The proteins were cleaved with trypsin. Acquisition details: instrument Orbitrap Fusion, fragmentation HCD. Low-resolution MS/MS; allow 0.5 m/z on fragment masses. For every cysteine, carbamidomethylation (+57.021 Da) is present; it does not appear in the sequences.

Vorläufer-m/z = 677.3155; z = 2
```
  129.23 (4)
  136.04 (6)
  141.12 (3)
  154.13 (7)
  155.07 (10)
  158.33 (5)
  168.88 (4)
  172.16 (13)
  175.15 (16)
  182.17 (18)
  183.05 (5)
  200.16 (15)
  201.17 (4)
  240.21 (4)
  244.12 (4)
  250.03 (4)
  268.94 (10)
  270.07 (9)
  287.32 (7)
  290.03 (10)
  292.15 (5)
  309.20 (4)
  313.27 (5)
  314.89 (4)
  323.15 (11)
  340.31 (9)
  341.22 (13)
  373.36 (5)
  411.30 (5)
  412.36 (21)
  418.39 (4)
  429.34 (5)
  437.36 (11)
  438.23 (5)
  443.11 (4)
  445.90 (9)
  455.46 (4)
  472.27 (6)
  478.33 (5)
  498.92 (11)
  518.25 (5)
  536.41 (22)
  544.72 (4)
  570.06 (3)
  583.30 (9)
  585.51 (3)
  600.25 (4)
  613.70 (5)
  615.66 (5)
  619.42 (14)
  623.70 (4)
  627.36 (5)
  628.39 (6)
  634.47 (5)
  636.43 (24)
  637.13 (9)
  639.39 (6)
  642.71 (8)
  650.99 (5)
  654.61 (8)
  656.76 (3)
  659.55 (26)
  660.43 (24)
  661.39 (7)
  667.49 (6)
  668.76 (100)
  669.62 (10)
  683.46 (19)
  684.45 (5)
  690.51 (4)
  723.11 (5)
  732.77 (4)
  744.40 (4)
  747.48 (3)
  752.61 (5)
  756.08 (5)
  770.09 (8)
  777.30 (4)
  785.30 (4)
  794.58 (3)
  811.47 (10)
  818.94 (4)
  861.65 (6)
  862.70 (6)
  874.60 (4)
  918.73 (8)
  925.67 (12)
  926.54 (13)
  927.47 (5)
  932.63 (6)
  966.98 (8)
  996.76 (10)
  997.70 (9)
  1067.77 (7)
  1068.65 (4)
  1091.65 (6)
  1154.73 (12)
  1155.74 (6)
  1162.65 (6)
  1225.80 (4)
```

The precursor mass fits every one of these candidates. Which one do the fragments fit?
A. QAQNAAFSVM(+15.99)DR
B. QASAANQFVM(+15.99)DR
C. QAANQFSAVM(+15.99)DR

Choice B (QASAANQFVM(+15.99)DR).

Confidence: 99%
Identified fragments:
668.76,parent-H2O++
536.41,y4
412.36,b5-NH3
683.46,y5
182.17,b2-H2O
175.15,y1
200.16,b2
341.22,b4-NH3
172.16,a2
1154.73,y10
925.67,y7
437.36,y3
498.92,y8++
996.76,y8
811.47,y6
340.31,b4-H2O
287.32,b3
1067.77,y9
1162.65,b11-NH3
1155.74,y10 13C
684.45,y5 13C
429.34,b5
411.30,b5-H2O
438.23,y3 13C
158.33,y1-NH3
1068.65,y9 13C
1225.80,y11
794.58,y6-NH3